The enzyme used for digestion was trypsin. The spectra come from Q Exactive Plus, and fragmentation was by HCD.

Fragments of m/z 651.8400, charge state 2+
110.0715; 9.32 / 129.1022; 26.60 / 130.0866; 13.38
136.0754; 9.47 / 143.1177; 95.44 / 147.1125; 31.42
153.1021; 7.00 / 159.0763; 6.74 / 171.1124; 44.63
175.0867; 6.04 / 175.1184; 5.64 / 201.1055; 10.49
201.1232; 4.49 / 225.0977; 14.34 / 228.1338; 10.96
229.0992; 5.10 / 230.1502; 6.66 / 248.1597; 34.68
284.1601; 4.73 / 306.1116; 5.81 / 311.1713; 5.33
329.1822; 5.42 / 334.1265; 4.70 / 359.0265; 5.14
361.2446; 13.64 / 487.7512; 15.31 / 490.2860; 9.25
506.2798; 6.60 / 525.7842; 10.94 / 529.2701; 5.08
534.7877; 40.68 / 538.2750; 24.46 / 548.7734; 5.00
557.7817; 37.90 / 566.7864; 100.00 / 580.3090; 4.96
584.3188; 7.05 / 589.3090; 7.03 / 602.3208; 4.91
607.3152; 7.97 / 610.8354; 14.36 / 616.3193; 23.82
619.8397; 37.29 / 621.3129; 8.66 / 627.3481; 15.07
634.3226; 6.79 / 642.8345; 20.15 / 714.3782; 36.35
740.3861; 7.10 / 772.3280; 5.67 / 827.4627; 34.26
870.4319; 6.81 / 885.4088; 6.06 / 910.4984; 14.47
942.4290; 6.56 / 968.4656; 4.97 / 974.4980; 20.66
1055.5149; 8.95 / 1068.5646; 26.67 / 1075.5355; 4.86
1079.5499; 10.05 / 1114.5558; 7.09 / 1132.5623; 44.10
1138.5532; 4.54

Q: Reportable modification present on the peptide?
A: Yes. Modification list: oxidation on M5.

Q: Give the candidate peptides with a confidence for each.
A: AVGTM(+15.99)LSHELTK [near certain, 99%]

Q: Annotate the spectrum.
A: 110.07 Imm-H | 129.10 y1-H2O | 130.09 y1-NH3 | 143.12 a2 | 147.11 y1 | 153.10 b2-H2O | 159.08 int GT | 171.11 b2 | 201.12 int LS | 225.10 int SH | 228.13 b3 | 230.15 y2-H2O | 248.16 y2 | 306.11 int GTM(+15.99) | 311.17 b4-H2O | 329.18 b4 | 361.24 y3 | 487.75 y8^2 | 490.29 y4 | 506.28 y9-CH4SO^2 | 529.27 y9-H2O^2 | 534.79 y10-CH4SO^2 | 538.28 y9^2 | 557.78 y10-H2O^2 | 566.79 y10^2 | 584.32 y11-CH4SO^2 | 607.32 y11-H2O^2 | 616.32 y11^2 | 619.84 parent-CH4SO^2 | 627.35 y5 | 642.83 parent-H2O^2 | 714.38 y6 | 827.46 y7 | 910.50 y8-CH4SO | 942.43 b9 | 974.50 y8 | 1055.51 b10 | 1068.56 y10-CH4SO | 1075.54 y9 | 1114.56 y10-H2O | 1132.56 y10 | 1138.55 b11-H2O

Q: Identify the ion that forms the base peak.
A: The peak at m/z 566.7864 belongs to y10^2, i.e. the last 10 residues (GTMLSHELTK), charge 2+.

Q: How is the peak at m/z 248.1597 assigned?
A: m/z 248.1597 is labelled y2, which refers to the last 2 residues (TK), charge 1+.

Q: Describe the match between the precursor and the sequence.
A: The theoretical m/z is 651.8397, which gives an error of +0.4 ppm.

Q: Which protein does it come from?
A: glutamate synthase (NADH) (Mp_1g25420, A0AAF6AU64), residues 1433 to 1444 (not unique: other genes encoding it, 1).